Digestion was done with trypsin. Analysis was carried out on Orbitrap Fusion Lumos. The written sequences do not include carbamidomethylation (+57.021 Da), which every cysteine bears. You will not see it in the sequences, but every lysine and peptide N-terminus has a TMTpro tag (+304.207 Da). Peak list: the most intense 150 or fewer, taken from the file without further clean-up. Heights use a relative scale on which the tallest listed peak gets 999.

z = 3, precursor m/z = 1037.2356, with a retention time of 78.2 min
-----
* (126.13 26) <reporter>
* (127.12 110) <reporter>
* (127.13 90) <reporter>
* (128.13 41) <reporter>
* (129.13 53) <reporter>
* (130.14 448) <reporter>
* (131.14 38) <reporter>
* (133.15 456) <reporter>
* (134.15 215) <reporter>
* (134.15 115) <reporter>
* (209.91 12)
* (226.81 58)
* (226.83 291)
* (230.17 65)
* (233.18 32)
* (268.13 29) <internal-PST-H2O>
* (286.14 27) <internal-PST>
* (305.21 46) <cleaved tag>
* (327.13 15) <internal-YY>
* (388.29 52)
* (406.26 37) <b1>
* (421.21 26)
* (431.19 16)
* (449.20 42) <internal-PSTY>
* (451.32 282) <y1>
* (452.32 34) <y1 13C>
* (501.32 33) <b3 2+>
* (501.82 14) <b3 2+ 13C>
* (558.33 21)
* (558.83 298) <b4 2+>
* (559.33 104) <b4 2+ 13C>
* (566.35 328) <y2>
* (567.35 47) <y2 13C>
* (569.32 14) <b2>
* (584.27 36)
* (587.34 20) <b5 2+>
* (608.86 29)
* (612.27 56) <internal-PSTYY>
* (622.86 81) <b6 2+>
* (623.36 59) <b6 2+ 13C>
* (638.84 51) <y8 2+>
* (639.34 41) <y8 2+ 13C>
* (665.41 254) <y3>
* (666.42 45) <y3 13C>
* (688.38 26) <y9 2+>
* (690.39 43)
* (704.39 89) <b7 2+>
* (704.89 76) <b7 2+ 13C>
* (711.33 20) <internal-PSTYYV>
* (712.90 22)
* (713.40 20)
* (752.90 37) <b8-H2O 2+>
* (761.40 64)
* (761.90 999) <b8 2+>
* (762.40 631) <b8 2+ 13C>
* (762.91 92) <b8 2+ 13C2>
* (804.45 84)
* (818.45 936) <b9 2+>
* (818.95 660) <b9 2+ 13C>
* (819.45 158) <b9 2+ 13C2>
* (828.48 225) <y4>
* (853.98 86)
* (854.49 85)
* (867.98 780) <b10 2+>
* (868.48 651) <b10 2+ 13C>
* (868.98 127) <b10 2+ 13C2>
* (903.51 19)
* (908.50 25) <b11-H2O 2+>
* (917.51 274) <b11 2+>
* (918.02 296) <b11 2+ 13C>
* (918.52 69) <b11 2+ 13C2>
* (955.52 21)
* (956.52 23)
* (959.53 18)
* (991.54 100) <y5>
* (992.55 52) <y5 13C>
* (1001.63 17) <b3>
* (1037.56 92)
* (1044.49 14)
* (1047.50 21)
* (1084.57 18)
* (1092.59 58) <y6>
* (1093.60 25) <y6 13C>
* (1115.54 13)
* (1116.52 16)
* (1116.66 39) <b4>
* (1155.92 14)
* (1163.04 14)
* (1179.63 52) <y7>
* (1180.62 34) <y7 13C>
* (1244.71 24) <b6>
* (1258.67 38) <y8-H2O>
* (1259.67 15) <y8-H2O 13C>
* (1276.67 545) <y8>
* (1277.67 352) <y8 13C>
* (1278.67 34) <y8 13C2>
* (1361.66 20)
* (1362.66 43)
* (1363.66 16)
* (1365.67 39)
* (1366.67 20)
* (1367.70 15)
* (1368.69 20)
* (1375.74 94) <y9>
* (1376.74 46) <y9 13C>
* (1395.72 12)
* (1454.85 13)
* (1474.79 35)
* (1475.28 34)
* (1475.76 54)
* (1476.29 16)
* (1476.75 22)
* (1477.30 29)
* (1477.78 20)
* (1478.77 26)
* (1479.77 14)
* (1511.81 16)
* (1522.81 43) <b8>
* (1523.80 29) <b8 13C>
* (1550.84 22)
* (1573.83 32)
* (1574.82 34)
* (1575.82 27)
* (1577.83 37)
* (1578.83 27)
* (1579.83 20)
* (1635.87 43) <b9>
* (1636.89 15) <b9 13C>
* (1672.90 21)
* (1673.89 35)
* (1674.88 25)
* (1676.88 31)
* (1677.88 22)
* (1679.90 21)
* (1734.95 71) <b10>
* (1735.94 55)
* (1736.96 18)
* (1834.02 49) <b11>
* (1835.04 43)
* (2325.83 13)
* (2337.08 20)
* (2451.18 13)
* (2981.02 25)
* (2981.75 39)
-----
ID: TYKDGAYDLVVPSTYYVDK (confidence 99%)
Formula: C126[13C]21H224N24[15N]6O42; Theoretical neutral mass: 3108.6841 Da; Share of listed intensity explained: 83%; Backbone bonds with an ion: 18 of 18; Neutral mass: 3108.685 Da